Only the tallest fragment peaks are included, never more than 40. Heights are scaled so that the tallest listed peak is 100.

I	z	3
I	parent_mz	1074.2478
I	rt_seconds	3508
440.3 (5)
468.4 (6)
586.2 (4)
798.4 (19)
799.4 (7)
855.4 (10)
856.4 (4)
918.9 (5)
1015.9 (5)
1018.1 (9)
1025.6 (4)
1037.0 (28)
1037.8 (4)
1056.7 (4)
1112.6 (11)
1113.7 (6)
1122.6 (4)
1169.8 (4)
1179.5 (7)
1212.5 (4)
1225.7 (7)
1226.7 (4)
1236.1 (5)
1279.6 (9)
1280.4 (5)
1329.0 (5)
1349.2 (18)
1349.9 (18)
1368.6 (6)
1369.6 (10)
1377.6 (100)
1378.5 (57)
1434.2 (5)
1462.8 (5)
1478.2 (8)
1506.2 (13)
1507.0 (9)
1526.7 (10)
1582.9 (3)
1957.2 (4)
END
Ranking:
* LPSGLPVSLLTLYLD[+57.0215]NNKISNIPDEYFK	very low, 35%
* LPSGLPVSLLTLYLDNNK[+57.0215]ISNIPDEYFK	very low, 30%
The doubt is over which residue is modified.
Fragment annotation under the best match:
1377.6	y23²⁺
1037.0	y27³⁺
798.4	y6
1506.2	y26²⁺
1112.6	y9
1279.6	y21²⁺
1179.5	y19²⁺
1225.7	y10
799.4	y6 13C
1113.7	y9 13C
468.4	b5
1015.9	y16²⁺
1434.2	y24²⁺
1236.1	y20²⁺
918.9	y23³⁺
1329.0	y22²⁺
586.2	y4
1212.5	b22²⁺
1025.6	y8
1122.6	y18²⁺

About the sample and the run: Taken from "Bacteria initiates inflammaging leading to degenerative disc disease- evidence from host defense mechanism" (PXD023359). Sample species: Homo sapiens. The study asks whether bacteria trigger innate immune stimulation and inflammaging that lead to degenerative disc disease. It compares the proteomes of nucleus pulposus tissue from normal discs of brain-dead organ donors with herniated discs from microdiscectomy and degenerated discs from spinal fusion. Sample conditions: clinical group: normal disc. Digestion of the proteins employed trypsin. The peptide ions were fragmented by CID; the mass spectrometer was LTQ Orbitrap Velos. Fragment tolerance: 0.5 m/z.